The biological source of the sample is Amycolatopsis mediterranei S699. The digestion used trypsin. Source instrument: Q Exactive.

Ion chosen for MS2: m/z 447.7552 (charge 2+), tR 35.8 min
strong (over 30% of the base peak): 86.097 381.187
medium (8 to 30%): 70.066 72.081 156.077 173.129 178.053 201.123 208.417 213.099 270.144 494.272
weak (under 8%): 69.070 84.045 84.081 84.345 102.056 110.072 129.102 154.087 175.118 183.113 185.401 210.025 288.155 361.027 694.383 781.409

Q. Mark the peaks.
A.
156.08  y1 +H
213.10  y2 +G
381.19  y4 +PA
494.27  y5 +L
694.38  y7 +SL
781.41  y8 +S
201.12  b2 +IS
288.16  b3 +S
183.11  b2-H2O
270.14  b3-H2O
173.13  a2
70.07  imm. P
86.10  imm. L/I
110.07  imm. H

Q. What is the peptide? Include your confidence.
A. ISSLLPAGH
Confidence: 0.99

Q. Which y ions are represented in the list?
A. y1, y2, y4, y5, y7 and y8.